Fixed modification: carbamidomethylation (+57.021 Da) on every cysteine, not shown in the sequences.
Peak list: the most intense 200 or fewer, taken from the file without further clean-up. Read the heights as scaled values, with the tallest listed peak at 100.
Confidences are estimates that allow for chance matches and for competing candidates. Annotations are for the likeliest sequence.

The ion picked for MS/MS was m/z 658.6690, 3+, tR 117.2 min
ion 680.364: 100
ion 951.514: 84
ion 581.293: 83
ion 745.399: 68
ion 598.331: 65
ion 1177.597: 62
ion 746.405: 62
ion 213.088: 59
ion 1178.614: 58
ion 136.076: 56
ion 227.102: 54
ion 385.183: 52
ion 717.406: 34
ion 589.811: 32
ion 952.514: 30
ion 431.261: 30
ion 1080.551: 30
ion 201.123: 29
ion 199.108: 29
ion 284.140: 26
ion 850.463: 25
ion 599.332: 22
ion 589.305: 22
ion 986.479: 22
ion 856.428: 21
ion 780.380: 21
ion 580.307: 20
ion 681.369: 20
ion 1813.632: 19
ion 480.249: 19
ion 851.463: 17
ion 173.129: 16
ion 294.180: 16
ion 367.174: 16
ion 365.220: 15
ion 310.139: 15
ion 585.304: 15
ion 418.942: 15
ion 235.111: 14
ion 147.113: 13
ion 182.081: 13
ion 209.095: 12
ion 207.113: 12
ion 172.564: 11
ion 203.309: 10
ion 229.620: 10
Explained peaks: 147.11: y1; 173.13: a2; 199.11: int. TP; 201.12: b2; 213.09: int. PD; 227.10: int. PE; 284.14: int. PW; 294.18: y2; 310.14: int. PDP; 365.22: y3; 480.25: y4; 580.31: y11-18^2+; 581.29: y5; 589.31: y11^2+; 589.81: y11^2+ isotope; 680.36: y6; 681.37: y6 isotope; 850.46: y8; 851.46: y8 isotope; 951.51: y9; 952.51: y9 isotope; 1080.55: y10; 1177.60: y11
Best match: LSPDPWTPETGLVTDAFK [99%]
PTMs: none | Chemical formula: C91H136N20O29 | Calculated monoisotopic mass: 1972.9782 Da | Precursor mass error: +3.5 ppm | Explained intensity: 55% | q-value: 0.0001 | From protein: Fatty acid CoA ligase Acsl3 (Acsl3, Q9CZW4) | Taxon: Mus musculus | Measured neutral mass: 1972.985 Da

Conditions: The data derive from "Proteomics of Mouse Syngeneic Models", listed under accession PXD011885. Sample source (organism): Mus musculus. Ten commonly used mouse syngeneic tumor models were characterised by proteomics, alongside genomics and transcriptomics, to compare them with human tumors for immuno-oncology model selection. Cells grown in vitro and tumors grown in immunocompetent strain-matched mice were split into membrane-enriched and soluble fractions. These runs are membrane fractions, one per model. Experimental condition: strain: 4T1; tumor type: breast cancer; extract: membrane-enriched fraction. Enzymatic digestion was performed using trypsin. Fragment spectra were generated by HCD and measured on Q Exactive.